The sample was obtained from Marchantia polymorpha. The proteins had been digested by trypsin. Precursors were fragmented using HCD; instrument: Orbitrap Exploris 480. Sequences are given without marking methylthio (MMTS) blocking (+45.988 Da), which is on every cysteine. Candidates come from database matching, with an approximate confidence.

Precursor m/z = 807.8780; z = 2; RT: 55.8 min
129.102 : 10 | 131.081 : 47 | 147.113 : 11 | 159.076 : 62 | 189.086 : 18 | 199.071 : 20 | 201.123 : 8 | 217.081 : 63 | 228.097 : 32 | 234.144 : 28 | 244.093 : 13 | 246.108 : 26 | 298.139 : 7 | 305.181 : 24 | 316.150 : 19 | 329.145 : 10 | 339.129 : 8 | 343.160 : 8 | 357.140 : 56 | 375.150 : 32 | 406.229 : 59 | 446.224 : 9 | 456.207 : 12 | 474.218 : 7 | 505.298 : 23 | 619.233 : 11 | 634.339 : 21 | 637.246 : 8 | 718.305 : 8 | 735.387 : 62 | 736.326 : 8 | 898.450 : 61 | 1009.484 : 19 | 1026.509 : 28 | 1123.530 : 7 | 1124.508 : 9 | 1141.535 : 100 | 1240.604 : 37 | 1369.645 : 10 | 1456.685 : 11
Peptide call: SASEVDQYTEVTASK
How sure: 99%
Elemental formula: C67H107N17O29
Monoisotopic mass: 1613.7421 Da
Error: -0.4 ppm
Matched intensity: 95%
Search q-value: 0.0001
Order taken from the database: S1-A2
Annotation: 129.102 = y(1)-H2O+, 131.081 = a(2)+, 147.113 = y(1)+, 159.076 = b(2)+, 189.086 = SE-CO internal, 199.071 = SE-H2O internal, 201.123 = VT internal, 217.081 = SE internal, 228.097 = b(3)-H2O+, 234.144 = y(2)+, 244.093 = DQ internal, 246.108 = b(3)+, 298.139 = SEV-H2O internal, 305.181 = y(3)+, 316.150 = SEV internal, 343.160 = VDQ internal, 357.140 = b(4)-H2O+, 375.150 = b(4)+, 406.229 = y(4)+, 446.224 = a(5)+, 456.207 = b(5)-H2O+, 474.218 = b(5)+, 505.298 = y(5)+, 634.339 = y(6)+, 735.387 = y(7)+, 898.450 = y(8)+, 1009.484 = y(9)-NH3+, 1026.509 = y(9)+, 1123.530 = y(10)-H2O+, 1124.508 = y(10)-NH3+, 1141.535 = y(10)+, 1240.604 = y(11)+, 1369.645 = y(12)+, 1456.685 = y(13)+